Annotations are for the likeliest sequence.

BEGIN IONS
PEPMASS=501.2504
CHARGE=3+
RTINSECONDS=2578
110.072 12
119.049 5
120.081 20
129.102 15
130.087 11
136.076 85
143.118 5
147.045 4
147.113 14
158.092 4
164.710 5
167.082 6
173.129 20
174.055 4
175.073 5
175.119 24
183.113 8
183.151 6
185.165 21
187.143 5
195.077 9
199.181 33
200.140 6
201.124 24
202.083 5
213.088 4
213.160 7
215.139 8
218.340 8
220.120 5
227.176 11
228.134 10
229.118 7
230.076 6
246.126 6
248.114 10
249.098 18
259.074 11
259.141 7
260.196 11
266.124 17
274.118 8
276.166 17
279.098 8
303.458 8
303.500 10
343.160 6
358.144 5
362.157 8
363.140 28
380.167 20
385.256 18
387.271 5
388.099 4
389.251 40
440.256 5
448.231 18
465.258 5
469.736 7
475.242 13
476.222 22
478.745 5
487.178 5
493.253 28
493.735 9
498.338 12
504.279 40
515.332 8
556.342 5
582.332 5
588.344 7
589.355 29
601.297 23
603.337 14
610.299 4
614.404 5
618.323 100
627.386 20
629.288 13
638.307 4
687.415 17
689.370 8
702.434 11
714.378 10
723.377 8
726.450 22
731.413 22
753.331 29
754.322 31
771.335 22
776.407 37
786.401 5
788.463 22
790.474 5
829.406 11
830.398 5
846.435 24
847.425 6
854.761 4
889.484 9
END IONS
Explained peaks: 175.12 y1 +R, 276.17 y2 +T, 389.25 y3 +L, 504.28 y4 +D, 618.32 y5 +N, 731.41 y6 +I, 846.44 y7 +D, 266.12 b2 +QH, 380.17 b3 +N, 493.25 b4 +I, 771.34 b6 +YD, 158.09 y1-NH3, 259.14 y2-NH3, 601.30 y5-NH3, 714.38 y6-NH3, 829.41 y7-NH3, 610.30 y10-NH3²⁺, 248.11 b2-H2O, 249.10 b2-NH3, 362.16 b3-H2O, 363.14 b3-NH3, 475.24 b4-H2O, 476.22 b4-NH3, 638.31 b5-H2O, 753.33 b6-H2O, 754.32 b6-NH3, 465.26 a4, 187.14 int LT-CO, 200.14 int NI-CO, 201.12 int DI-CO, 202.08 int ND-CO, 215.14 int LT, 228.13 int NI, 229.12 int DI, 230.08 int ND, 279.10 int YD, 343.16 int DIN, 110.07 imm. H, 136.08 imm. Y
Match: QHNIYDINDLTR [99%]
Mods: none
Formula: C64H100N20O22
Share of listed intensity explained: 55%
Backbone bonds with an ion: 10 of 11
Order taken from the database: Q1-H2

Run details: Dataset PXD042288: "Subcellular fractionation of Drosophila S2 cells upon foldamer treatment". Sample source (organism): Drosophila melanogaster. Experimental condition: material: cultured cells; medium: Schneider's Drosophila medium; time: 48 h. Proteins were subjected to digestion with trypsin. Data were collected with HCD fragmentation on Q Exactive HF.